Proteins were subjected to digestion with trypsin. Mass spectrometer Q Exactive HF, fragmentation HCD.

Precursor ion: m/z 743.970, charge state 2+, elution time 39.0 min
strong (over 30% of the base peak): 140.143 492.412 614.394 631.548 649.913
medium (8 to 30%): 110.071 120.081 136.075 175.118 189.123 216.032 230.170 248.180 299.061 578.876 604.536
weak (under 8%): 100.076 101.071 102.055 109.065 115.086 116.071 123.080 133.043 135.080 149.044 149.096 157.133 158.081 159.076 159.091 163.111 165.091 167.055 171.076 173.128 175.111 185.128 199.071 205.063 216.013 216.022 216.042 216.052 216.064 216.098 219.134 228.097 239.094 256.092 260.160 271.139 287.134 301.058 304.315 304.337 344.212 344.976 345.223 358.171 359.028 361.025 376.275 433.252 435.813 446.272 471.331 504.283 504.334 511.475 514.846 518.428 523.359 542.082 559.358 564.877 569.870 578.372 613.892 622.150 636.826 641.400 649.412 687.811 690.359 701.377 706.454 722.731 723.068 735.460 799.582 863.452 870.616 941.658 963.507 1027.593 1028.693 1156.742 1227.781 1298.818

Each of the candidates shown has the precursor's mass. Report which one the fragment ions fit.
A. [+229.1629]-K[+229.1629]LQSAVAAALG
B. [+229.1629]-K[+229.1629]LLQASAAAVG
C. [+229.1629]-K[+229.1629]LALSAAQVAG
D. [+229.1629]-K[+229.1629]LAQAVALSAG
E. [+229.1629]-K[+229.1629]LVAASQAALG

Candidate E: [+229.1629]-K[+229.1629]LVAASQAALG.

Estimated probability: 99%
Fragment assignments: y(2) (189.123); y(3) (260.160); b(3) (799.582); b(4) (870.616); b(5) (941.658); b(5)^2+ (471.331); b(6) (1028.693); b(6)^2+ (514.846); b(7) (1156.742); b(7)^2+ (578.876); b(8) (1227.781); b(8)^2+ (614.394); b(9) (1298.818); b(9)^2+ (649.913); b(10)^2+ (706.454); b(7)-H2O^2+ (569.870); b(9)-NH3^2+ (641.400); parent-NH3^2+ (735.460); internal QAA (271.139); internal ASQ (287.134); internal AASQ (358.171); immonium Q (101.071); intact tag (230.170)